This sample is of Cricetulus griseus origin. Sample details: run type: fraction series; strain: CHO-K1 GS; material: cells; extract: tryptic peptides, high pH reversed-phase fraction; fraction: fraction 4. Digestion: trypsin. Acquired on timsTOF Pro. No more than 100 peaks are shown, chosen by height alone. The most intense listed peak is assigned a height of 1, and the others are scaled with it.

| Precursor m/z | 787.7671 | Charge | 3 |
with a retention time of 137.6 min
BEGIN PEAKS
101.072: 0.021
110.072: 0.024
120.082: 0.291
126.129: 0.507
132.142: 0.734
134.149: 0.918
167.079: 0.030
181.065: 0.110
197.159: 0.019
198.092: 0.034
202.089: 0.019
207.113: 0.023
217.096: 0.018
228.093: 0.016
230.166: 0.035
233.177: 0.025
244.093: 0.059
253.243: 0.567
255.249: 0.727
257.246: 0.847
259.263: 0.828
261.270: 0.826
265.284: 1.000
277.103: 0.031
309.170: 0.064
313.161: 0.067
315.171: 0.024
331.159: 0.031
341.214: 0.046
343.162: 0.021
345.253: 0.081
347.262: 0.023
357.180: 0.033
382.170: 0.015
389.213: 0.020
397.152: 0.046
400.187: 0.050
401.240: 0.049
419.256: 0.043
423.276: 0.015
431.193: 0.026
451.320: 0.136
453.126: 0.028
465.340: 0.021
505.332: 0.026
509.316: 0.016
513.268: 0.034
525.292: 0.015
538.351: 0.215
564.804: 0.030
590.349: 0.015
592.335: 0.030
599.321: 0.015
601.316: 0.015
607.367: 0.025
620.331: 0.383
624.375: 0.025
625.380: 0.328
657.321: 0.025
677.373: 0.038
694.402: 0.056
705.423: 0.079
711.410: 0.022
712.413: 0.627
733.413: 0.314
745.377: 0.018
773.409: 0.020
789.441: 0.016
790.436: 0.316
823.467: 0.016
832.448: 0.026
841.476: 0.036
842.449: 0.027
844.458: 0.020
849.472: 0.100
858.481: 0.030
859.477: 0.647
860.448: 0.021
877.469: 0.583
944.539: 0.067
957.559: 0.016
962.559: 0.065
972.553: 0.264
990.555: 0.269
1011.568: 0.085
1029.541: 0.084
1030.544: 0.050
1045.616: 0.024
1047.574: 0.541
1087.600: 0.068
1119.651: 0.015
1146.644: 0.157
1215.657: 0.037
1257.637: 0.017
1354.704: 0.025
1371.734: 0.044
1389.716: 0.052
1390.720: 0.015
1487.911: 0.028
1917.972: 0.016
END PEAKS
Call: [TMTpro]-NSNLGSLGVQDLFSSSK[TMTpro]
Certainty: 0.99
Not ruled out: none close
Modified residues: a TMTpro tag on the N-terminus and a TMTpro tag on K17; Elemental formula: C90[13C]14H171N23[15N]4O34; Calculated mass: 2360.2833 Da; Precursor mass error: -1.6 ppm; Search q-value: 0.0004; Protein match: Leukocyte elastase inhibitor (Serpinb1, G3GWX6); Taxon: Cricetulus griseus; Observed mass: 2360.279 Da; Specificity: one end was not made by the enzyme; Order not shown by the fragments: S2-N3
Annotation: 101.07 (Imm-Q) | 120.08 (Imm-F) | 126.13 (reporter) | 132.14 (reporter) | 134.15 (reporter) | 244.09 (int QD) | 343.16 (int VQD) | 419.26 (b1) | 451.32 (y1) | 538.35 (y2) | 592.34 (a3) | 599.32 (y8-H2O++) | 607.37 (y3-H2O) | 620.33 (b3) | 625.38 (y3) | 677.37 (y10-H2O++) | 694.40 (y4-H2O) | 705.42 (a4) | 712.41 (y4) | 733.41 (b4) | 773.41 (b5-NH3) | 790.44 (b5) | 841.48 (y5-H2O) | 842.45 (y5-NH3) | 849.47 (a6) | 859.48 (y5) | 860.45 (b6-NH3) | 877.47 (b6) | 962.56 (a7) | 972.55 (y6) | 990.56 (b7) | 1047.57 (b8) | 1087.60 (y7) | 1146.64 (b9) | 1215.66 (y8) | 1354.70 (y10-NH3) | 1371.73 (y10) | 1389.72 (b11) | 1390.72 (b11 13C)